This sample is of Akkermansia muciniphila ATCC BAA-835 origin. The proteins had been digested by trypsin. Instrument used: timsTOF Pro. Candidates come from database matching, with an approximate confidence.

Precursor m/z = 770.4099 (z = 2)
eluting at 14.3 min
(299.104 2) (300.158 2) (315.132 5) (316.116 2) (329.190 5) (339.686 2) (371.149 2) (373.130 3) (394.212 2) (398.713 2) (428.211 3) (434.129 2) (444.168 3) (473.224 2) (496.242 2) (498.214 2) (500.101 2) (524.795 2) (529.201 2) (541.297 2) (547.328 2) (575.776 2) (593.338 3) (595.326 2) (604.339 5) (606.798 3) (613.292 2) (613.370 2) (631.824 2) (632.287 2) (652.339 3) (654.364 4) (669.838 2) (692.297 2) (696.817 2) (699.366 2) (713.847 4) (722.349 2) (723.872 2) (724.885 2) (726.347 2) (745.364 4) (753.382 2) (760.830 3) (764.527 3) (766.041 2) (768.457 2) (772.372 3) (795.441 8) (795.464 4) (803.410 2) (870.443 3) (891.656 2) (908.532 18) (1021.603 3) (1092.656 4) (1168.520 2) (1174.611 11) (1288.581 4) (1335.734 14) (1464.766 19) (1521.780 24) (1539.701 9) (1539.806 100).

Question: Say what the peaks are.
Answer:
mz,ion
315.132,y3-H2O
316.116,y3-NH3
373.130,int DQE
428.211,int LADQ
444.168,int ADQE
595.326,b5
604.339,b11 2+
632.287,y6
723.872,b13-H2O 2+
745.364,y7
795.441,b7
908.532,b8
1021.603,b9
1092.656,b10
1335.734,b12
1464.766,b13
1539.806,p

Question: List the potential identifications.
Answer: {"RTSHITVILADQEG": "almost certain"}

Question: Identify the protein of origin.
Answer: Large ribosomal subunit protein uL22 (rplV, B2UMT4), residues 99 to 112.

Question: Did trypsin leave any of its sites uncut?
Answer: After R1; 1 in total.

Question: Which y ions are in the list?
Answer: y6 and y7.